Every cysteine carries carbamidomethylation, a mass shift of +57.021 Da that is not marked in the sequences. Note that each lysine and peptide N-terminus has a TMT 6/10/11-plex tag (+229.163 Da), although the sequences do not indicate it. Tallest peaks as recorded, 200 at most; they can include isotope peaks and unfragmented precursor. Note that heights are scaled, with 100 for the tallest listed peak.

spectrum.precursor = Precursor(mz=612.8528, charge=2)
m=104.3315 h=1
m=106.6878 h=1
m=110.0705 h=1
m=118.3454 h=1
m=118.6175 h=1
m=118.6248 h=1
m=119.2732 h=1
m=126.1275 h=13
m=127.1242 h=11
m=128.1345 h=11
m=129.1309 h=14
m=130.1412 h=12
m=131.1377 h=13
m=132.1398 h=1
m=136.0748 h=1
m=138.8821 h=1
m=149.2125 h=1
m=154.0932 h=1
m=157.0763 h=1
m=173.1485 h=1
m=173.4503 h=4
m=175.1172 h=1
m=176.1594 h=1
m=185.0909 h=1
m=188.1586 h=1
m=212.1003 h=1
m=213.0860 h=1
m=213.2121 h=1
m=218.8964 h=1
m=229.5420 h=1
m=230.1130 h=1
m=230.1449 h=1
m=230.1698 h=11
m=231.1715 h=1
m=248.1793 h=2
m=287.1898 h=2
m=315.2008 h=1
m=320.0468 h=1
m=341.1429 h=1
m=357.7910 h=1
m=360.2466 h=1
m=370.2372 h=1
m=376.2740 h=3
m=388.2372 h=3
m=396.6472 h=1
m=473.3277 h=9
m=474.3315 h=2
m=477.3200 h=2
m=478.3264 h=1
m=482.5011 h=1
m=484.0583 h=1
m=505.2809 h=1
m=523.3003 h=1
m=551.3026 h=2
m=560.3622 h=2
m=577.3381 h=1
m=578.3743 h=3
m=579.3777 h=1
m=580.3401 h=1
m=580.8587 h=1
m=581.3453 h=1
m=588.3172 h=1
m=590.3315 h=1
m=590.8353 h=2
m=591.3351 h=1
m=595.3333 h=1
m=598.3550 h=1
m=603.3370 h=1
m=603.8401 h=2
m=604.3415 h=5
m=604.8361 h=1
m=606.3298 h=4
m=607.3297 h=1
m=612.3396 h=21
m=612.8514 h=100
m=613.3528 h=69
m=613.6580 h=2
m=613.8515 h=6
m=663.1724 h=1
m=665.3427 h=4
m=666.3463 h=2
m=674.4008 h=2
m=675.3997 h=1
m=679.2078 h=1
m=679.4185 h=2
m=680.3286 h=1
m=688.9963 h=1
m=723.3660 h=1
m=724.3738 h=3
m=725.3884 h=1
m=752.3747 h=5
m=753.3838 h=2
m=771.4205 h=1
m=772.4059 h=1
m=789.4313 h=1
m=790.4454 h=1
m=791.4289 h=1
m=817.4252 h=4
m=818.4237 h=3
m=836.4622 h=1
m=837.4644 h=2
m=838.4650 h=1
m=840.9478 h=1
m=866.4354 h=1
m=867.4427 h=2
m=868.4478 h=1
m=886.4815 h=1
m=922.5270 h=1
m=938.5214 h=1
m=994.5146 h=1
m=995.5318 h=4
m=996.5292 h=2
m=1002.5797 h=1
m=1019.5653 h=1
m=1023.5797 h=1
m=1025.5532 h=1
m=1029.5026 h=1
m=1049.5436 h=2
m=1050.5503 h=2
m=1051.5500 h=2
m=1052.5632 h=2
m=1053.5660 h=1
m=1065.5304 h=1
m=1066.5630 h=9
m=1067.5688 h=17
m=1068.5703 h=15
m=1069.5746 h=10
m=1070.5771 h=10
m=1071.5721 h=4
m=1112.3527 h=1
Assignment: GTYNSPK (firm)
Elemental formula: C49[13C]8H91N11[15N]2O16 | Precursor error: -0.4 ppm | Explained intensity: 63% | Neutral mass: 1223.691 Da
Peak labels:
126.1275: reporter ion
127.1242: reporter ion
128.1345: reporter ion
129.1309: reporter ion
130.1412: reporter ion
131.1377: reporter ion
132.1398: reporter ion M+1
136.0748: imm Y
230.1698: whole tag
231.1715: whole tag M+1
287.1898: b1
360.2466: a2
376.2740: y1
388.2372: b2
473.3277: y2
474.3315: y2 M+1
523.3003: a3
551.3026: b3
560.3622: y3
603.8401: p-H2O(2+)
604.3415: p-NH3(2+)
612.8514: p(2+)
613.3528: p(2+) M+1
613.8515: p(2+) M+2
665.3427: b4
666.3463: b4 M+1
674.4008: y4
675.3997: y4 M+1
752.3747: b5
753.3838: b5 M+1
837.4644: y5
838.4650: y5 M+1

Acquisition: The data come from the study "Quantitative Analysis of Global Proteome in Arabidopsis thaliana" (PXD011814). Source organism: Arabidopsis thaliana. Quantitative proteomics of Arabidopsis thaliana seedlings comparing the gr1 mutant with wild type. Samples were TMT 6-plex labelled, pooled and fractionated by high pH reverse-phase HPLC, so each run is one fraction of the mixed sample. Sample details: material: seedling. Digestion protease: trypsin. Which instrument and fragmentation? Q Exactive and HCD.